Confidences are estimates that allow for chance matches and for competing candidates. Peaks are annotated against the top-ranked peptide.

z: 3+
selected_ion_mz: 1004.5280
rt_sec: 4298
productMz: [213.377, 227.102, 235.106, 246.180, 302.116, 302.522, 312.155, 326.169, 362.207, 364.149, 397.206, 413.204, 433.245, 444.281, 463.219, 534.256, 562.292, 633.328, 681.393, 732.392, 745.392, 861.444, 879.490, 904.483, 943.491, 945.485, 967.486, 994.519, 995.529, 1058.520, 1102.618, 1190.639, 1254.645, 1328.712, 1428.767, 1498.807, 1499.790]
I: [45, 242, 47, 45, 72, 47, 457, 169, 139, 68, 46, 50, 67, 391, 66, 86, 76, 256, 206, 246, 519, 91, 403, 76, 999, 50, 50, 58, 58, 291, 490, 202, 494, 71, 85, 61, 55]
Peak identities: 246.180 (y2), 444.281 (y4), 745.392 (y7), 943.491 (y9), 1058.520 (y10), 1254.645 (y12), 362.207 (b3), 433.245 (b4), 562.292 (b5), 633.328 (b6), 732.392 (b7), 861.444 (b8), 1102.618 (b10), 1328.712 (b12), 1498.807 (b14), 681.393 (y7-64), 879.490 (y9-64), 994.519 (y10-64), 1190.639 (y12-64), 227.102 (int. PE), 235.106 (int. YA), 302.116 (int. PGM[+15.9949]), 312.155 (int. PVD), 326.169 (int. PEV), 364.149 (int. YAE), 397.206 (int. PEVA), 413.204 (int. TPVD), 463.219 (int. VYAE), 995.529 (y10-64 M+1)
Match: VVYAEAVEKLPEVATGTPVDPTPGM[+15.9949]PTVK (almost certain, 99%)
Modifications: oxidation on M25
Formula: C135H219N31O44S
Precursor mass error: +1.6 ppm
Bonds covered: 15 of 28
Precursor neutral mass: 3010.562 Da
Order not fixed by the main ion series: V1-Y3, K9-L10, P11-E12, V13-A14, T15-T17, P18-V19, P21-T22, P23-M25, P26-T27, V28-K29

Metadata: Sampled organism(s): Microbacterium sp. Sample conditions: strain: HG3. Digestion of the proteins employed trypsin. Acquired on Q Exactive HF.